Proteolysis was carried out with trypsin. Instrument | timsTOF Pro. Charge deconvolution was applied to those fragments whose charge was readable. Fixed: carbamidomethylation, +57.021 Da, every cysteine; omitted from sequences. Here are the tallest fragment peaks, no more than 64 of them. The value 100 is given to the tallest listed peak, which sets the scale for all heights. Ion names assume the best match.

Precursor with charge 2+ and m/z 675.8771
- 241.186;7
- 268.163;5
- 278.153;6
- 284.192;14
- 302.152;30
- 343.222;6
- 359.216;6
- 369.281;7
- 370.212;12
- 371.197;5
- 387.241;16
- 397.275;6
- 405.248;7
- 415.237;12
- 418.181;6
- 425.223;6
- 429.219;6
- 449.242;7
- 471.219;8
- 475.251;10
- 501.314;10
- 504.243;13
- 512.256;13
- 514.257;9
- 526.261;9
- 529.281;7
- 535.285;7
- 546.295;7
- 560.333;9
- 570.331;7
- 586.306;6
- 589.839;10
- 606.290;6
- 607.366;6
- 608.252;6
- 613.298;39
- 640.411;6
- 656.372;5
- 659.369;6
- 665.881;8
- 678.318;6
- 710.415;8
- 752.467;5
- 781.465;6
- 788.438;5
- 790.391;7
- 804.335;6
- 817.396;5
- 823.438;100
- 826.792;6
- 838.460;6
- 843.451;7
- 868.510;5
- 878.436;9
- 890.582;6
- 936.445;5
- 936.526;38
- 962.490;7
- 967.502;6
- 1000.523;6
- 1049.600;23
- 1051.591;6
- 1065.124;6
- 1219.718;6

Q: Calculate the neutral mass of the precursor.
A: 1349.740 Da [(m/z − 1.00728) × 2].

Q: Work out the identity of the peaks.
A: y2 +MK at 278.15; y4 +YA at 512.26; y5 +T at 613.30; y7 +PL at 823.44; y8 +L at 936.53; y9 +L at 1049.60; y11 +GL at 1219.72; b3 +MGL at 302.15; b4 +L at 415.24; b6-H2O at 607.37; a4 at 387.24; internal LTYA at 449.24; internal PLTY at 475.25; internal PLTYA at 546.30

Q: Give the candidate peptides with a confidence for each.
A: {"MGLLLPLTYAMK": "99%"}